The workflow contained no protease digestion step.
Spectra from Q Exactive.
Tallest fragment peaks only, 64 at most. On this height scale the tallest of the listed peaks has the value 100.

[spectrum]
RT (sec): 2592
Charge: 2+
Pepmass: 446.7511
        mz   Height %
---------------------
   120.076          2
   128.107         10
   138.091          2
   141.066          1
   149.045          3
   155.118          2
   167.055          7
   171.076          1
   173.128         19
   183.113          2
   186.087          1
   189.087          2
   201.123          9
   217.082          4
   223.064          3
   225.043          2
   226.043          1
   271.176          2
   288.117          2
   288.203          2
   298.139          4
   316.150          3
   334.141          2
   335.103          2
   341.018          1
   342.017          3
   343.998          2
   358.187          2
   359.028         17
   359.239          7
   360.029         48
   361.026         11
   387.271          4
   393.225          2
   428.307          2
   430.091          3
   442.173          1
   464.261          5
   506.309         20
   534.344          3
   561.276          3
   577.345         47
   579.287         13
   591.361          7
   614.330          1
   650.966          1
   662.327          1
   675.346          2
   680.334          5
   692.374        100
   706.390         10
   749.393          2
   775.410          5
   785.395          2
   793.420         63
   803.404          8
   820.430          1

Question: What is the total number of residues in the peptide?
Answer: The peptide has 8 residues.

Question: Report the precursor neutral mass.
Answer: It comes to 891.488 Da, via (m/z − 1.00728) × 2.

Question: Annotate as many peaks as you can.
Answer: [(692.374, "y6"), (793.420, "y7"), (577.345, "y5"), (506.309, "y4"), (173.128, "a2"), (201.123, "b2"), (359.239, "y3"), (775.410, "y7-H2O"), (217.082, "int. TD"), (298.139, "b3-H2O"), (316.150, "b3"), (183.113, "b2-H2O"), (288.203, "y2"), (288.117, "int. TDA"), (675.346, "y6-NH3"), (334.141, "int. DAF"), (271.176, "y2-NH3"), (189.087, "int. TD-CO")]

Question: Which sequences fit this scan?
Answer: VTDAFARL
Posterior probability: 0.99

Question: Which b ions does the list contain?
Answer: b2 and b3.

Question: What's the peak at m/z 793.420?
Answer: The peak at m/z 793.420 is y7: the last 7 residues (TDAFARL), charge 1+.

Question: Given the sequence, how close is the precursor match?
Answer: Calculated m/z: 446.7480; error: +7.0 ppm.